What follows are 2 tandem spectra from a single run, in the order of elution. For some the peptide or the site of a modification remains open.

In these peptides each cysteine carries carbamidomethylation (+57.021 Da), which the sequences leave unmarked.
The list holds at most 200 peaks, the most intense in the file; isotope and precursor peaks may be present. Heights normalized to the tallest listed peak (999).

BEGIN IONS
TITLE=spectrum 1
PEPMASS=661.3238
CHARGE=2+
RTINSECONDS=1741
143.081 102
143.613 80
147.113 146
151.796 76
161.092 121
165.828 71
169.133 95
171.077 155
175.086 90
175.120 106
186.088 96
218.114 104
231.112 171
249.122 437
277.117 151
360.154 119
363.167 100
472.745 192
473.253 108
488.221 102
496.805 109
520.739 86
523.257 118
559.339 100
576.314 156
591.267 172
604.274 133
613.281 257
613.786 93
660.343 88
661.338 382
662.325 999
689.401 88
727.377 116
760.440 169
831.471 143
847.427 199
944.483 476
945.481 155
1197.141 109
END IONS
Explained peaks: no assignments
Best candidate: unknown
Precursor neutral mass: 1320.633 Da

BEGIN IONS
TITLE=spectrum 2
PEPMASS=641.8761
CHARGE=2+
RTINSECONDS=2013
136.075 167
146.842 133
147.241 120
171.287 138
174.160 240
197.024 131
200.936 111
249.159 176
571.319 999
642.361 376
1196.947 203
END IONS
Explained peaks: no assignments
Best candidate: no confident match
Precursor neutral mass: 1281.738 Da

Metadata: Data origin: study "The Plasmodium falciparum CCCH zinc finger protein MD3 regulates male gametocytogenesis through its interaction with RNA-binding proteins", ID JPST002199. Sample conditions: organism: Plasmodium falciparum. Proteolysis: trypsin. How were the ions fragmented? By HCD.